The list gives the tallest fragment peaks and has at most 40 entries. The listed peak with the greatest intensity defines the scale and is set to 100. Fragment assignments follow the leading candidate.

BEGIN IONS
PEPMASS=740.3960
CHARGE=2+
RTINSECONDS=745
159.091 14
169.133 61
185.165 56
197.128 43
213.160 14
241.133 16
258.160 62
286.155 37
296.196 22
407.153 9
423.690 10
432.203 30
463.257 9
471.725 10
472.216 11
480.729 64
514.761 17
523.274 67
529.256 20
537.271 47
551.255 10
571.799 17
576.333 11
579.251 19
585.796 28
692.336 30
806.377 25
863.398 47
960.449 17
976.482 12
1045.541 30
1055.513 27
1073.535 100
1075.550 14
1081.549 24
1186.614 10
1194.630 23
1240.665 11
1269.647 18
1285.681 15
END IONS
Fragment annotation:
  576.333 y5
  1081.549 y9
  1194.630 y10
  286.155 b2
  258.160 a2
  159.091 imm(W)
Candidate peptides:
1. WVIYNEVIQTSK [90%]
PTMs: none | Chemical formula: C69H106N16O20 | Precursor error: +0.3 ppm | Matched intensity: 16% | Bond coverage: 3 of 11 | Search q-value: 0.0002 | Residues whose order the peaks leave open: W1-V2, Y4-V7, I8-K12

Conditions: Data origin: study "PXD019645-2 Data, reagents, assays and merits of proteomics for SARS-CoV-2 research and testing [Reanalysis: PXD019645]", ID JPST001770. Proteins were cut into peptides with trypsin. Analysis was carried out on Orbitrap Fusion Lumos.